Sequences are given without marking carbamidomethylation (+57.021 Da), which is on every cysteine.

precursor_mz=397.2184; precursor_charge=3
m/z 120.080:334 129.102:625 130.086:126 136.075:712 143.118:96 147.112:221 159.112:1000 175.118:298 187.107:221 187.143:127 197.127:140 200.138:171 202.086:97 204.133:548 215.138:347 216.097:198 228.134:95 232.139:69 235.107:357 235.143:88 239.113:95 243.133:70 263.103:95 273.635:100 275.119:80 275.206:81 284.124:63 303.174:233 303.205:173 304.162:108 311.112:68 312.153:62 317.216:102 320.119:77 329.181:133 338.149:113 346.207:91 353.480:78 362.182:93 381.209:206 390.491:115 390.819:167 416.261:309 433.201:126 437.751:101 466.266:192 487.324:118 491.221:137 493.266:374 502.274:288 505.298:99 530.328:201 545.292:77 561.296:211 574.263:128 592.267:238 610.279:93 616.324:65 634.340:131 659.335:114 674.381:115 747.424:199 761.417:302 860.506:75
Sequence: SVELSLKEER (0.99)
Precursor mass error: -1.4 ppm; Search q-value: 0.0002; From protein: Cns1/TTC4 wheel domain-containing protein (ttc-4, Q09974); Residues: 227-236; Protein's organism: Caenorhabditis elegans; Measured neutral mass: 1188.633 Da
Assigned peaks:
ion	m/z
y1	175.118
y2	304.162
y3	433.201
y4	561.296
y5	674.381
y6	761.417
y6^2	381.209
y7^2	437.751
y8^2	502.274
b2	187.107
y5-NH3^2	329.181
y8-H2O^2	493.266
a2	159.112

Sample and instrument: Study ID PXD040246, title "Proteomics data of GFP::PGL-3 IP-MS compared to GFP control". The sample was taken from Caenorhabditis elegans. Sample details: material: embryos; treatment: heat stress (26 °C); extract: GFP-Trap immunoprecipitation. Proteins were proteolysed with trypsin. The instrument in this experiment was Orbitrap Exploris 480; ions were fragmented by HCD.